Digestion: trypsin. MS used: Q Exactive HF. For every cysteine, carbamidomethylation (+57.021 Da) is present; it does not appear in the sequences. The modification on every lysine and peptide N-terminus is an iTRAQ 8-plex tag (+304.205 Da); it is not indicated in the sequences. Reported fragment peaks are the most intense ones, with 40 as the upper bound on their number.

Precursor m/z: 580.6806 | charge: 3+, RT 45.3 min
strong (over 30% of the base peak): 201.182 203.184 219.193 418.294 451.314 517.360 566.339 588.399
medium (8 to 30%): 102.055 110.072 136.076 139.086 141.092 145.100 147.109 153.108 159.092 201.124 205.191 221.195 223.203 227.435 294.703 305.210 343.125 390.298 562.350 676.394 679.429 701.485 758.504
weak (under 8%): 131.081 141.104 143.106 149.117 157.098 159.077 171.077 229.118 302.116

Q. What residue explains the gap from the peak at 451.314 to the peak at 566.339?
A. The gap comes to 115.025. The residue that fits is aspartate (D), residue mass 115.027.

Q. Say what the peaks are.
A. 131.081: int. GT-CO; 159.077: int. GT; 201.124: int. DL-CO; 229.118: int. DL; 305.210: intact tag; 390.298: a1; 418.294: b1; 451.314: y1; 517.360: b2; 566.339: y2; 588.399: b3; 679.429: y3; 701.485: b4; 758.504: b5

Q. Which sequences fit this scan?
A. IVAIGTSDLDK
Estimated confidence: 99%
Not ruled out: none close

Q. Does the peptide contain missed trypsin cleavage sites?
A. Zero missed sites.

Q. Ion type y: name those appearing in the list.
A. y1, y2 and y3.

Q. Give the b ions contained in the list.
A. b1, b2, b3, b4 and b5.

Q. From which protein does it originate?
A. Glutamate--cysteine ligase regulatory subunit (GCLM, A0A452G227), residues 159 to 169; number of other genes with the same peptide: 2.